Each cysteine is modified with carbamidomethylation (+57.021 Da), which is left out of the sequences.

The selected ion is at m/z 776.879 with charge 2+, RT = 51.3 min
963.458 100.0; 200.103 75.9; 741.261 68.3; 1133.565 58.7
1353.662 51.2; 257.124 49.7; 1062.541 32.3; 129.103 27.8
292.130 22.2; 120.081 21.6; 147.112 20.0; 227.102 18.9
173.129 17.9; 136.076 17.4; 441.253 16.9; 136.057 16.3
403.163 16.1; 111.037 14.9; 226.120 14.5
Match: AQGYAVGSSLVEEDK (high)
Modified residues: none
Chemical formula: C66H105N17O26
Matched intensity: 71%
Bonds covered: 6 of 14
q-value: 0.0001
Protein: Phosphoglycerate kinase (A0A3Q7HGJ9)
Protein's organism: Solanum lycopersicum
Order not fixed by the main ion series: A1-Q2, G7-D14
Marked peaks:
mz,ion
129.103,y1-H2O
136.076,imm. Y
147.112,y1
200.103,b2
257.124,b3
292.130,internal-GYA
403.163,b4-NH3
963.458,y9
1062.541,y10
1133.565,y11
1353.662,y13

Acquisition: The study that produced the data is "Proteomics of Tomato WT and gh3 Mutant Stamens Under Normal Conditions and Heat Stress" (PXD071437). Material from Solanum lycopersicum was analysed. Proteomes of tomato Micro-Tom wild type and gh3 mutant stamens are compared. Stamens from 10 mm buds were sampled under normal conditions and after 5 days of heat stress. The design tests genotype and heat effects. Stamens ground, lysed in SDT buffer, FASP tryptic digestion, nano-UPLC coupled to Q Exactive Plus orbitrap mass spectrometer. Conditions of this sample: strain: Micro-Tom; material: stamens from 10 mm floral buds. Protease: trypsin.